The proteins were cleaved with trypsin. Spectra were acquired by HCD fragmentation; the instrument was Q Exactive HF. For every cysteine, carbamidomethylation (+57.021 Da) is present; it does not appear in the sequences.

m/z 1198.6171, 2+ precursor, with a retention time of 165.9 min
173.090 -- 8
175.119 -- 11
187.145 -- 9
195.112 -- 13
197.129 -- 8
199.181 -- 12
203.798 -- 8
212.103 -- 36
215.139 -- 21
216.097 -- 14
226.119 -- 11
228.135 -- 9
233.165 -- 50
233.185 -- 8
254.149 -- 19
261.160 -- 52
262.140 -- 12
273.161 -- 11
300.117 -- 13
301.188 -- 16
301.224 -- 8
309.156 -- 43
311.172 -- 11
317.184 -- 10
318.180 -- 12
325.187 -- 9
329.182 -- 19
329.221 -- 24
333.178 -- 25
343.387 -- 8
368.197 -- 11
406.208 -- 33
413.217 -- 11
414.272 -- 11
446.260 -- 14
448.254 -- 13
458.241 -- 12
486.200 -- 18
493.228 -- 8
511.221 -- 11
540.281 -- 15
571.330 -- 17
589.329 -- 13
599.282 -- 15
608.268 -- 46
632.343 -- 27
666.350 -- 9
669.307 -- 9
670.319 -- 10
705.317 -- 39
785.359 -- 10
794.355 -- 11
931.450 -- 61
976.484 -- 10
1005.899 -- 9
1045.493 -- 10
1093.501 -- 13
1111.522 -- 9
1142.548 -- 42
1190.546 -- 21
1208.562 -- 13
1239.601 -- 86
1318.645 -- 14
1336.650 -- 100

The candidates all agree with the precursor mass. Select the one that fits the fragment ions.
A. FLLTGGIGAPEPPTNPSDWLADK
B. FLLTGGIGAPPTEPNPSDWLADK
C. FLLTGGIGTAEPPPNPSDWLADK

Final answer: C, FLLTGGIGTAEPPPNPSDWLADK.

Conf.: 99%
Assigned peaks:
| m/z | ion |
|---|---|
| 262.140 | y2 +DK |
| 333.178 | y3 +A |
| 446.260 | y4 +L |
| 632.343 | y5 +W |
| 931.450 | y8 +PSD |
| 1045.493 | y9 +N |
| 1142.548 | y10 +P |
| 1239.601 | y11 +P |
| 1336.650 | y12 +P |
| 261.160 | b2 +FL |
| 589.329 | b6 |
| 1318.645 | y12-H2O |
| 571.330 | b6-H2O |
| 233.165 | a2 |
| 173.090 | int TA |
| 187.145 | int LT-CO |
| 195.112 | int PP |
| 197.129 | int LT-H2O |
| 212.103 | int PN |
| 215.139 | int LT |
| 216.097 | int TGG |
| 228.135 | int GGI |
| 300.117 | int PSD |
| 309.156 | int PPN |
| 329.182 | int LTGG |
| 406.208 | int PPPN |
| 486.200 | int PSDW |
| 599.282 | int PSDWL |
| 608.268 | int PPNPSD |
| 670.319 | int PSDWLA |